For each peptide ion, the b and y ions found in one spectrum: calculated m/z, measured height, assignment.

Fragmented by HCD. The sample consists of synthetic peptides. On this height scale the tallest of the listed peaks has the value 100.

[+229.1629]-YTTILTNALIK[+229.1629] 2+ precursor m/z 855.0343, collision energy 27
376.276 100 y1
393.234 48 b1
489.360 39 y2
494.281 26 b2
595.329 25 b3
602.444 18 y3
673.481 13 y4
708.413 44 b4
787.524 17 y5
821.497 28 b5
888.572 26 y6
922.545 10 b6
1001.656 20 y7
1036.588 5 b7
1107.625 8 b8
1114.740 6 y8
1215.787 5 y9
1220.709 8 b9
1316.835 4 y10
1333.793 3 b10

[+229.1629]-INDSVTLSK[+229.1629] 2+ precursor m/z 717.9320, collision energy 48
343.254 37 b1
376.276 30 y1
457.297 20 b2
463.308 33 y2
572.324 100 b3
576.392 14 y3
659.356 41 b4
677.440 13 y4
758.425 14 b5
776.508 3 y5
859.472 7 b6
863.540 3 y6

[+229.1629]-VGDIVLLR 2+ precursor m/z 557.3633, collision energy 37
175.119 100 y1
288.203 9 y2
329.239 21 b1
386.260 5 b2
401.287 6 y3
500.355 6 y4
501.287 94 b3
613.440 71 y5
614.371 58 b4
713.440 77 b5
728.466 4 y6
785.488 30 y7
826.524 44 b6
939.608 15 b7

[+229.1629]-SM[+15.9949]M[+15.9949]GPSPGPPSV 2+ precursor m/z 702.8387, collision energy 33
205.118 2 y2
302.171 14 y3
317.202 1 b1
399.224 100 y4
456.245 8 y5
464.238 3 b2
553.298 57 y6
611.273 5 b3
668.294 9 b4
765.347 1 b5
852.379 65 b6
1006.453 35 b8

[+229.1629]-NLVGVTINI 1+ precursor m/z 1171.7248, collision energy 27
344.213 12 b1
457.297 30 b2
556.366 76 b3
613.387 38 b4
712.456 100 b5
715.435 4 y7
813.503 70 b6
828.519 3 y8
926.587 63 b7
1040.630 38 b8

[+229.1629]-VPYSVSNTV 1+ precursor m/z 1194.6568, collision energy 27
329.239 74 b1
420.209 2 y4
426.291 3 b2
589.355 18 b3
606.309 3 y6
676.387 23 b4
775.455 42 b5
862.487 15 b6
866.425 100 y8
976.530 19 b7
1077.578 23 b8

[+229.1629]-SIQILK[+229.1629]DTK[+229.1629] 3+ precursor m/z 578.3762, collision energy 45
317.202 74 b1
376.276 32 y1
430.286 41 b2
475.308 5 y4²⁺
477.323 75 y2
531.850 7 y5²⁺
558.345 100 b3
571.389 5 b6²⁺
588.392 6 y6²⁺
592.350 28 y3
628.903 12 b7²⁺
652.421 6 y7²⁺
671.429 45 b4
679.426 3 b8²⁺
708.963 4 y8²⁺
784.513 22 b5
949.608 8 y4
1062.692 7 y5

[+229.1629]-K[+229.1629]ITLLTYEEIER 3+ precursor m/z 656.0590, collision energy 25
175.119 73 y1
294.218 21 b1²⁺
304.162 9 y2
350.760 36 b2²⁺
401.284 72 b3²⁺
417.246 29 y3
457.826 81 b4²⁺
514.368 84 b5²⁺
546.288 37 y4
564.891 66 b6²⁺
646.423 20 b7²⁺
675.331 20 y5
710.944 79 b8²⁺
775.466 100 b9²⁺
832.008 24 b10²⁺
838.394 32 y6
896.529 55 b11²⁺
939.442 72 y7
1052.526 40 y8
1165.610 22 y9
1266.658 23 y10
1379.742 11 y11

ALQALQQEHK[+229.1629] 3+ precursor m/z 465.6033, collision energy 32
185.128 40 b2
257.171 14 y2²⁺
313.187 37 b3
376.276 70 y1
385.722 15 y4²⁺
449.751 14 y5²⁺
506.293 58 y6²⁺
513.335 75 y2
541.811 100 y7²⁺
605.841 37 y8²⁺
642.377 41 y3
770.436 30 y4
898.494 14 y5

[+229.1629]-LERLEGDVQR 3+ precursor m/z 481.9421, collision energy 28
175.119 24 y1
303.178 3 y2
314.703 15 b3²⁺
343.254 3 b1
371.245 2 b4²⁺
402.246 40 y3
435.766 15 b5²⁺
464.277 2 b6²⁺
472.297 8 b2
486.765 10 y8²⁺
517.273 4 y4
521.790 100 b7²⁺
551.286 3 y9²⁺
571.324 24 b8²⁺
574.294 21 y5
635.354 39 b9²⁺
703.337 7 y6
816.421 5 y7

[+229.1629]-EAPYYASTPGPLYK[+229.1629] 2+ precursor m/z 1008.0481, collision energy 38
359.213 100 b1
376.276 49 y1
430.250 78 b2
527.303 12 b3
539.339 34 y2
652.423 3 y3
663.369 3 y10²⁺
690.366 26 b4
749.476 25 y4
806.497 14 y5
853.429 20 b5
903.550 75 y6
924.466 15 b6
1004.598 7 y7
1011.498 13 b7
1091.630 6 y8
1112.546 6 b8
1162.667 5 y9
1266.620 2 b10
1325.730 3 y10
1585.846 2 y12

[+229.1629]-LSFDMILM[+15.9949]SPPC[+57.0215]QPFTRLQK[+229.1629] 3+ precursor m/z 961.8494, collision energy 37
343.254 43 b1
376.276 28 y1
430.286 21 b2
504.334 9 y2
559.848 14 y7²⁺
577.355 7 b3
617.418 6 y3
623.877 5 y8²⁺
692.382 86 b4
752.419 17 y10²⁺
800.945 100 y11²⁺
823.422 67 b5
844.461 29 y12²⁺
936.506 63 b6
1049.590 30 b7
1118.688 19 y7
1503.830 7 y10
1600.883 9 y11

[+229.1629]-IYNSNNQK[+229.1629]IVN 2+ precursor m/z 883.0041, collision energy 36
133.061 2 y1
232.129 2 y2
343.254 66 b1
506.318 23 b2
620.361 16 b3
702.471 7 y4
707.393 7 b4
710.901 100 b8²⁺
711.881 1 y10²⁺
767.443 63 b9²⁺
816.977 39 b10²⁺
821.435 7 b5
830.530 4 y5
935.478 6 b6
944.573 4 y6
1058.616 3 y7
1063.537 8 b7
1145.648 4 y8
1259.691 4 y9
1422.754 4 y10

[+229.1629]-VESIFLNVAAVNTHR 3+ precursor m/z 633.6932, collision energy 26
175.119 9 y1
349.191 9 y6²⁺
384.709 17 y7²⁺
434.243 9 y8²⁺
491.265 13 y9²⁺
527.268 22 y4
547.807 4 y10²⁺
626.337 30 y5
658.397 43 b4
697.374 61 y6
768.411 100 y7
805.466 70 b5
862.980 4 b14²⁺
867.480 17 y8
918.550 30 b6
981.522 22 y9
1032.593 39 b7
1131.661 4 b8